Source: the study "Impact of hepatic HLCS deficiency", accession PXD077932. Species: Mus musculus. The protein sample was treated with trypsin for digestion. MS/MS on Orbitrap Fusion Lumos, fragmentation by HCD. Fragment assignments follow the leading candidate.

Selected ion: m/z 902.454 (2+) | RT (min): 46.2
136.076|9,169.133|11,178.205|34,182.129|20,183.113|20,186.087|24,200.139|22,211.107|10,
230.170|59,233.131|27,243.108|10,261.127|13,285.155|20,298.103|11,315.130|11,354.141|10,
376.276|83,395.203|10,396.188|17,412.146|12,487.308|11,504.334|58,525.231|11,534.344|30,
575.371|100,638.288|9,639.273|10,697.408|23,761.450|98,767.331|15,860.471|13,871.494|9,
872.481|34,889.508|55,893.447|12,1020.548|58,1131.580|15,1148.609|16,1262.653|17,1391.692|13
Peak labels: y1 = 376.276; y2 = 504.334; y3 = 575.371; y4 = 761.450; y5 = 889.508; y6 = 1020.548; y7 = 1148.609; y8 = 1262.653; y9 = 1391.692; b3 = 285.155; y2-NH3 = 487.308; y5-NH3 = 872.481; y7-NH3 = 1131.580; b2-NH3 = 211.107; b4-H2O = 395.203; b4-NH3 = 396.188; b5-NH3 = 525.231; b6-H2O = 638.288; b6-NH3 = 639.273; b7-NH3 = 767.331; a2 = 200.139; precursor-H2O^2 = 893.447; int(GQ) = 186.087; int(NQ) = 243.108; int(GQE) = 315.130; cleaved tag = 230.170
Match: QVGQENQMQWAQK[+229.1629]
Estimated probability: 0.99
Other contenders: none close
Calculated monoisotopic mass: 1802.8937 Da
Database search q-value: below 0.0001